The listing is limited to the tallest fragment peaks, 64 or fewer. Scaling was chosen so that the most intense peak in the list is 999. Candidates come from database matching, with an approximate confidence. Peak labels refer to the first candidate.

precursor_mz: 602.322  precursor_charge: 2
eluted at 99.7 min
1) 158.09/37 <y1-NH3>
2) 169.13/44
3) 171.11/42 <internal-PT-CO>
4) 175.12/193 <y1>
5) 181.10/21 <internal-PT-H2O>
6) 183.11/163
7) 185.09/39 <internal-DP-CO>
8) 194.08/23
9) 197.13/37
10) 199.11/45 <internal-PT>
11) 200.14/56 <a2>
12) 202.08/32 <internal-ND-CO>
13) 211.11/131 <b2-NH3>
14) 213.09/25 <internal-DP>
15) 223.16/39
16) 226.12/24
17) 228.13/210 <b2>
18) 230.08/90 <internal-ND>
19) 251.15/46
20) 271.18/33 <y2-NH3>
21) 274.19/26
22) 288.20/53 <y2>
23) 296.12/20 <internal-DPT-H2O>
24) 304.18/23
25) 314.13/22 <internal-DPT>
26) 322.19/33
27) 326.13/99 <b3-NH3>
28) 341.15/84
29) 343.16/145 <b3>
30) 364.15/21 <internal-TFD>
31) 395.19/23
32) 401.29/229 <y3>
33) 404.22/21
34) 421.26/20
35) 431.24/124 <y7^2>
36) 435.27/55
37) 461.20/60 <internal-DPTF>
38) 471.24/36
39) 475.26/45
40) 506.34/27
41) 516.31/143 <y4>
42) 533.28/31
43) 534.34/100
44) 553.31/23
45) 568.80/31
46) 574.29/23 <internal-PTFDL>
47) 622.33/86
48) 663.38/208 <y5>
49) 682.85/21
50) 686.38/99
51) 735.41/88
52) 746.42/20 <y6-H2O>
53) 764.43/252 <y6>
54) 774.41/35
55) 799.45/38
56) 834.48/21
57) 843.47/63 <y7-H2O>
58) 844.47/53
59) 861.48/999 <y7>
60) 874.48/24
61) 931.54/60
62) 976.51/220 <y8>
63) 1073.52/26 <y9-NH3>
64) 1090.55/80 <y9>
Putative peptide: LNDPTFDLLR (confidence 99%)
PTMs: none
Formula: C54H86N14O17
Calculated mass: 1202.6295 Da
Intensity explained: 72%
Bonds covered: 9 of 9
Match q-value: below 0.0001
From protein: Vitamin B12-dependent ribonucleotide reductase (nrdJ, Q5LRJ1)
Location: 791-800
Species: Ruegeria pomeroyi
Observed mass: 1202.629 Da
Residues whose order the peaks leave open: none

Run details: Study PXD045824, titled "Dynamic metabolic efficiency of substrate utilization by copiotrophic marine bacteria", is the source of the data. The study's record names Alteromonas macleodii and Ruegeria pomeroyi DSS-3. Recorded for this sample: strain: DSS-3; material: cells; medium: glucose + acetate. Protein cleavage by trypsin. Spectra were acquired on Orbitrap Fusion.